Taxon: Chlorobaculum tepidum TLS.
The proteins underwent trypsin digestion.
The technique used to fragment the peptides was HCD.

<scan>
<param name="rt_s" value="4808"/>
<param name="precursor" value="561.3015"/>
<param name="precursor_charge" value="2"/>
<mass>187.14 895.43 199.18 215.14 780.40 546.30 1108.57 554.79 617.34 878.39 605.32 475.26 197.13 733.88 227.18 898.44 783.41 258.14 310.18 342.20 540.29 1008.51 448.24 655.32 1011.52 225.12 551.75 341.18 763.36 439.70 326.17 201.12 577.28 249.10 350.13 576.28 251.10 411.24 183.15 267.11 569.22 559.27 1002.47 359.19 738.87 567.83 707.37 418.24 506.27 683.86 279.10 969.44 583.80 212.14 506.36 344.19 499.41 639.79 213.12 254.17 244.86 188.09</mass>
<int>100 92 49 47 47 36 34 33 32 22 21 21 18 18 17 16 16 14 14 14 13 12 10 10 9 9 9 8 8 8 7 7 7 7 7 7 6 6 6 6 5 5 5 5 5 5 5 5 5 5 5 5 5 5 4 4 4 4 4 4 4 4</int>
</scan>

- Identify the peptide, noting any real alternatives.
  LLDYAAGSGVR (confidence 99%)

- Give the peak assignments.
  199.18 a(2), 227.18 b(2), 342.20 b(3), 350.13 internal DYA, 418.24 y(4), 475.26 y(5), 546.30 y(6), 617.34 y(7), 780.40 y(8), 895.43 y(9), 1008.51 y(10)
Likely co-fragmented peptide: TLTGVTPLDKDEHVR [z=3] - 215.14 b(2), 411.24 y(3), 540.29 y(4), 655.32 y(5), 783.41 y(6), 898.44 y(7), 1011.52 y(8), 1108.57 y(9)